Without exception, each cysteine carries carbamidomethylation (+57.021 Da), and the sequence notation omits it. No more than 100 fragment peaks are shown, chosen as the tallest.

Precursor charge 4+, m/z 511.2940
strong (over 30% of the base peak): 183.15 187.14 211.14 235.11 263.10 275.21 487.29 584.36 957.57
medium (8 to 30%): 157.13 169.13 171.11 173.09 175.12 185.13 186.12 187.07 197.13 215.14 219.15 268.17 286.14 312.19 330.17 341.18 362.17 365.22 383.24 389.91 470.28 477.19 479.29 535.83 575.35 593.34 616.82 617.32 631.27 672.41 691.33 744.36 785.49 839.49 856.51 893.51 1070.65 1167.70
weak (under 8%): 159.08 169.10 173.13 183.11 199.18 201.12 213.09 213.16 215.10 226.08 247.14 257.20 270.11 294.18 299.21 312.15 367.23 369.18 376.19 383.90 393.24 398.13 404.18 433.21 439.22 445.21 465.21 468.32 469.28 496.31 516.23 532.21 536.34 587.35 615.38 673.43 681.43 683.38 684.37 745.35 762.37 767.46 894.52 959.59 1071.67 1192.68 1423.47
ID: TIDFVDALPLTALGKPDKK [very strong, 99%]
Elemental formula: C94H156N22O28; Calculated monoisotopic mass: 2041.1459 Da; Explained intensity: 76%; Cleavages seen: 13 of 18; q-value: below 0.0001; From protein: Acyl-CoA synthetase (Rmet_4949, Q1LDG5); Neutral mass: 2041.147 Da
Annotated peaks:
int(LP-CO) 183.15
a2 187.14
y11²⁺ 584.36
y9 957.57
int(LP) 211.14
y2 275.21
y4 487.29
int(DF-CO) 235.11
int(DF) 263.10
y6 672.41
b3 330.17
y9²⁺ 479.29
y8 856.51
b2 215.14
y7 785.49
int(PLT) 312.19
int(KPD) 341.18
b6 691.33
int(GK) 186.12
int(AL-CO) 157.13
y11-H2O²⁺ 575.35
int(DFV) 362.17
int(TA) 173.09
y11³⁺ 389.91
int(AL) 185.13
int(FV-CO) 219.15
int(LG) 171.11
b2-H2O 197.13
int(VDA) 286.14
y10²⁺ 535.83
b7-H2O 744.36
y9-H2O²⁺ 470.28
y8-NH3 839.49
y10 1070.65
y11 1167.70
int(DA) 187.07
y4-H2O 469.28
int(VD) 215.10
int(PLT-H2O) 294.18
int(LGK) 299.21
b7 762.37
int(DA-CO) 159.08
b3-H2O 312.15
int(FV) 247.14
int(FVDA) 433.21
y2-H2O 257.20
int(PD) 213.09
y5 615.38
int(PLTAL) 496.31
y7-H2O 767.46
int(IDF) 376.19
y7²⁺ 393.24

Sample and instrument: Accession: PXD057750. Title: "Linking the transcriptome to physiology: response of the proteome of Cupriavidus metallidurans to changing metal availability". Material from Cupriavidus metallidurans CH34 was analysed. Protease for the digest: trypsin. Instrument: Orbitrap Exploris 480 (fragmentation by HCD).